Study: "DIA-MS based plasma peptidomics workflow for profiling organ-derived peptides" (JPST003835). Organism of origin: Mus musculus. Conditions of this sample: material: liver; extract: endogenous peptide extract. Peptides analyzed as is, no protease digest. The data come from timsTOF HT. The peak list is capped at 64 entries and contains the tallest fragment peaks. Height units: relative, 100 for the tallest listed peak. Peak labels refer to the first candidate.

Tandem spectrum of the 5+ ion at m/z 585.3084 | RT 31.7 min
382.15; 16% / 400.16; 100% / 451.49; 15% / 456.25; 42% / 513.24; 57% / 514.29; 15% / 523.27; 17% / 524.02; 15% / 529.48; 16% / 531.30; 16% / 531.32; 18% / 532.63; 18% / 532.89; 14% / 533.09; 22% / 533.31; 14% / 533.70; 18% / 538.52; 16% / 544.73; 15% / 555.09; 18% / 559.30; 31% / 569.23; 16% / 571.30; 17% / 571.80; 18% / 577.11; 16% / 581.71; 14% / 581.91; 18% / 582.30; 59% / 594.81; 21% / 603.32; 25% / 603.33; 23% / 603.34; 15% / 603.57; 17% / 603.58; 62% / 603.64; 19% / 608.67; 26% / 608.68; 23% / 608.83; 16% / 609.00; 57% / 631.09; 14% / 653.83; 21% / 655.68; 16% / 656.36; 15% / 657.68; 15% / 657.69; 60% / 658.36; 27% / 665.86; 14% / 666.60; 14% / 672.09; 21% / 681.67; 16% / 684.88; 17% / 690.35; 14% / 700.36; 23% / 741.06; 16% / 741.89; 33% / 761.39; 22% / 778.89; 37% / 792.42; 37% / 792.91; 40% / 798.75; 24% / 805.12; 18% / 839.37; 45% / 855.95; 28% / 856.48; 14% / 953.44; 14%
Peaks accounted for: y4 at 531.30 | y11³⁺ at 456.25 | y14²⁺ +KTD at 855.95 | y15³⁺ +L at 608.67 | y16³⁺ +F at 657.69 | y22⁵⁺ at 532.89 | b3 +DFH at 400.16 | b4 +I at 513.24 | b7 +PDN at 839.37 | b13²⁺ at 778.89 | b3-H2O at 382.15 | precursor-NH3⁵⁺ at 581.91 | int PDNLFL at 700.36 | y22⁵⁺ 13C at 533.09 | y15³⁺ 13C at 609.00
Assignment: DFHIPDNLFLKTDGRVKYTMNRNK (very likely, 90%)
Modified residues: none | Molecular formula: C130H204N38O37S | Theoretical neutral mass: 2921.4970 Da | Error: +2.9 ppm | Explained intensity: 36% | Protein's organism: Mus musculus | Measured neutral mass: 2921.506 Da | Residues the ladder does not order: D1-F2, P5-N7, K11-D13, G14-M20, N21-K24